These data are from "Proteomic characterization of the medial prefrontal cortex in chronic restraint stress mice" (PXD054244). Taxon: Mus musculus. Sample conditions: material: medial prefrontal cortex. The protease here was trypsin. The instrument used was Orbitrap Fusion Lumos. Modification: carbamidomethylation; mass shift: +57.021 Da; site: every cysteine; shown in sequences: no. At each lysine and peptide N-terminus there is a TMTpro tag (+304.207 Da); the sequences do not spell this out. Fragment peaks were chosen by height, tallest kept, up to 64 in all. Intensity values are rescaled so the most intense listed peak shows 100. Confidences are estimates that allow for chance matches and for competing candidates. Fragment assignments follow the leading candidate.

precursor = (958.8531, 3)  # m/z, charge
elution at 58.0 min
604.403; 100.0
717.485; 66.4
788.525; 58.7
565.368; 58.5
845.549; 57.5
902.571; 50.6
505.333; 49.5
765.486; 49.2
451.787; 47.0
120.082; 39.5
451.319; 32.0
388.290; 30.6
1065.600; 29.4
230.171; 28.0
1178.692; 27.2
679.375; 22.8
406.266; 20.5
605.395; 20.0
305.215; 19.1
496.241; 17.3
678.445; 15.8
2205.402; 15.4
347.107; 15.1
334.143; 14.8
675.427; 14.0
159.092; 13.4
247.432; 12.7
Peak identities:
m/z 451.319: y1
m/z 565.368: y2
m/z 678.445: y3
m/z 765.486: y4
m/z 1065.600: y7
m/z 406.266: b1
m/z 505.333: b2
m/z 604.403: b3
m/z 717.485: b4
m/z 845.549: b5
m/z 902.571: b6
m/z 1178.692: b8
m/z 334.143: int(GFE)
m/z 120.082: Imm-F
m/z 159.092: Imm-W
m/z 305.215: intact tag
Candidates:
1. TVVLQGFEMDASNLGGWSLNK (prob. 99%)
Formula: C116[13C]14H206N28[15N]4O38S
Calculated monoisotopic mass: 2873.5243 Da
Error: +4.6 ppm
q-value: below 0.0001
From protein: Teneurin-1 (Tenm1, Q9WTS4)
Location: 1119-1139
Observed mass: 2873.537 Da
Order not shown by the fragments: F7-E8, M9-L14, G15-W17